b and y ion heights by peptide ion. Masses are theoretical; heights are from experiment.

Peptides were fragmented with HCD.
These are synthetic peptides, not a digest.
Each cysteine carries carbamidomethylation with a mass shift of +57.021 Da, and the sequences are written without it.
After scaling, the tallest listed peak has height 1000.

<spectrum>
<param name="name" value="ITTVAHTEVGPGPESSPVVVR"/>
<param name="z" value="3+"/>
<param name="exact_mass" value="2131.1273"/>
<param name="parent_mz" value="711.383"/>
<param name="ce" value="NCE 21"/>
<mz>175.119 215.139 274.187 285.192 373.256 476.759 485.272 505.269 553.796 562.309 569.377 582.306 590.820 623.351 630.833 640.354 656.409 695.354 724.399 738.870 743.441 755.399 782.386 823.928 853.441 859.447 872.484 908.981 952.510 959.505 969.536 1009.531 1010.029 1026.558 1123.611 1163.605 1180.632</mz>
<intensity>39 118 39 98 20 39 784 59 98 1000 451 235 627 39 39 98 177 216 20 78 294 20 78 39 78 78 59 39 412 274 294 549 78 177 39 333 20</intensity>
<label>"y1" "b2" "y2" "y5^2" "y3" "b9^2" "y9^2" "b10^2" "b11^2" "y11^2" "y5" "b12^2" "y12^2" "b6" "b13^2" "y13^2" "y6" "b14^2" "b7" "b15^2" "y7" "y15^2" "b16^2" "y16^2" "b8" "y17^2" "y8" "y18^2" "b9" "y19^2" "y9" "b10" "y20^2" "y10" "y11" "b12" "y12"</label>
</spectrum>

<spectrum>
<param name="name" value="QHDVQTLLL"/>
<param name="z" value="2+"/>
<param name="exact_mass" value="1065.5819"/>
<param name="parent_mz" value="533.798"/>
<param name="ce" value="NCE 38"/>
<mz>132.102 245.186 266.125 381.152 480.220 608.279 709.326</mz>
<intensity>1000 959 680 423 577 381 1000</intensity>
<label>"y1" "y2" "b2" "b3" "b4" "b5" "b6"</label>
</spectrum>

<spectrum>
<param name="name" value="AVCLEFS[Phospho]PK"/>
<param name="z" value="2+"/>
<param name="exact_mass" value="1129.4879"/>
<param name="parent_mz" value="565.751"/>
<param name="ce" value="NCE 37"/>
<mz>147.113 171.113 244.166 331.143 411.164 480.698 558.232 687.275 800.359 960.390</mz>
<intensity>490 530 1000 390 210 70 130 250 300 230</intensity>
<label>"y1" "b2" "y2" "b3" "y3" "y7^2" "y4" "y5" "y6" "y7"</label>
</spectrum>

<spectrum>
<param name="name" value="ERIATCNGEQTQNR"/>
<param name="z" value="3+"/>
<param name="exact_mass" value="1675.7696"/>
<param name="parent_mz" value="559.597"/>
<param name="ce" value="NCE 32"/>
<mz>175.119 259.638 286.151 289.162 323.667 399.235 417.220 423.200 451.711 470.272 473.720 516.232 518.268 553.736 571.320 604.260 630.786 646.327 731.350 775.369 832.391 845.393 902.415 946.434 1031.458 1159.516</mz>
<intensity>90 40 100 210 30 80 310 20 250 310 10 40 780 20 380 10 10 1000 240 200 260 160 230 130 180 20</intensity>
<label>"y1" "y4^2" "b2" "y2" "y5^2" "b3" "y3" "b7^2" "b8^2" "b4" "y8^2" "b9^2" "y4" "y9^2" "b5" "y10^2" "b11^2" "y5" "b6" "y6" "y7" "b7" "b8" "y8" "b9" "b10"</label>
</spectrum>

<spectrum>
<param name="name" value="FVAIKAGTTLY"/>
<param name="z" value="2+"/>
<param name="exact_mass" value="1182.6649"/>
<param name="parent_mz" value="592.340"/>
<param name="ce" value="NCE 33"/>
<mz>182.081 247.144 295.165 318.181 396.213 431.265 559.360 630.397 687.419 753.414 788.466 866.498 889.514 937.535 1002.598 1036.604</mz>
<intensity>630 790 160 480 20 90 20 60 40 420 50 200 230 1000 50 60</intensity>
<label>"y1" "b2" "y2" "b3" "y3" "b4" "b5" "b6" "b7" "y7" "b8" "y8" "b9" "y9" "b10" "y10"</label>
</spectrum>

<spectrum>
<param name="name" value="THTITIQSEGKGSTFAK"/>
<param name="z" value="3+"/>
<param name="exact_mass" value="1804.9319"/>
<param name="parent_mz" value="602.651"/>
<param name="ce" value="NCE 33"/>
<mz>147.113 218.150 239.114 340.162 365.218 398.222 453.246 466.266 506.259 553.298 554.293 570.288 610.320 626.830 627.328 667.377 677.354 733.896 738.414 784.420 795.436 924.479 1011.511 1139.569 1252.653 1353.701</mz>
<intensity>360 150 1000 170 60 100 50 20 80 60 140 120 330 80 60 80 250 130 50 300 290 110 350 140 30 70</intensity>
<label>"y1" "y2" "b2" "b3" "y3" "y8^2" "b4" "y4" "y10^2" "y5" "b5" "y11^2" "y6" "y12^2" "b12^2" "b6" "y13^2" "y14^2" "y7" "y15^2" "y8" "y9" "y10" "y11" "y12" "y13"</label>
</spectrum>